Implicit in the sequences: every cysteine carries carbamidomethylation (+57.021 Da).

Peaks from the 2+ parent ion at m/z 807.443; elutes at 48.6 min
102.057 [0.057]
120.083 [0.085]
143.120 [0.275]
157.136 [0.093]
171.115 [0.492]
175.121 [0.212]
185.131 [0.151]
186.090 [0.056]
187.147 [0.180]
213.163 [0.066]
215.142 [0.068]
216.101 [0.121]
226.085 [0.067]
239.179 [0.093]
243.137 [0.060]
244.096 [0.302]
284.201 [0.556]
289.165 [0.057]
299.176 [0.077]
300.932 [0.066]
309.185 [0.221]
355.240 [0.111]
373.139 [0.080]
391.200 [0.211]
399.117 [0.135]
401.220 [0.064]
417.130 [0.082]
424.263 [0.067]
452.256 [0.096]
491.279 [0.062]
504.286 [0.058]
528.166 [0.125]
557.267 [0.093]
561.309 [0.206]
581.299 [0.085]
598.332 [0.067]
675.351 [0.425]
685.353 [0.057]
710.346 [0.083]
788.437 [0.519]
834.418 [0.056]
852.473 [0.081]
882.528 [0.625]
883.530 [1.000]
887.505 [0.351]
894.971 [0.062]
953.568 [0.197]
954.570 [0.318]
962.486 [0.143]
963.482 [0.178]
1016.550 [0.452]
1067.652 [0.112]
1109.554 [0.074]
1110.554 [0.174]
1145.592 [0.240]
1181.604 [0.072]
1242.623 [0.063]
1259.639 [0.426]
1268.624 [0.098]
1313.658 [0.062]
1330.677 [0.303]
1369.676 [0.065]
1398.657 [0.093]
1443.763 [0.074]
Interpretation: AVLANEEVINGLSER 99%
Modified residues: none
Theoretical neutral mass: 1612.8420 Da
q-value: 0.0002
Protein match: Leucine--tRNA ligase (leuS, A0A2X0SDT2)
Position in protein: 163-177
Precursor neutral mass: 1612.871 Da
Peak labels: 102.057 imm(E), 143.120 a2, 157.136 int(LA-CO), 171.115 b2, 175.121 y1, 185.131 int(LA), 186.090 int(AN), 213.163 int(VL), 216.101 int(NE-CO), 226.085 int(NE-H2O), 244.096 int(NE), 284.201 b3, 299.176 int(LAN), 355.240 b4, 373.139 int(NEE), 391.200 y3, 452.256 b5-NH3, 504.286 y4, 561.309 y5, 581.299 b6-NH3, 598.332 b6, 675.351 y6, 710.346 b7-NH3, 788.437 y7, 887.505 y8, 1016.550 y9, 1145.592 y10, 1242.623 y11-NH3, 1259.639 y11, 1313.658 y12-NH3, 1330.677 y12, 1443.763 y13

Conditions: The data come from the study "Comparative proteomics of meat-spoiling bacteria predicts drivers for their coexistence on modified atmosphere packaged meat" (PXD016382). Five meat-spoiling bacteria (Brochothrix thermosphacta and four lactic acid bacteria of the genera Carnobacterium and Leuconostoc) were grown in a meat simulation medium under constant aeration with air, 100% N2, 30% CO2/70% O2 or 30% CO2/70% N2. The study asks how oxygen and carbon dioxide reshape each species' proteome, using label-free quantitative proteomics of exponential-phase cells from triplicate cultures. Sample details: material: bacterial cells; medium: meat simulation medium; time: exponential growth phase. Protease for the digest: trypsin. Spectra were acquired by HCD fragmentation; the instrument was Q Exactive HF-X.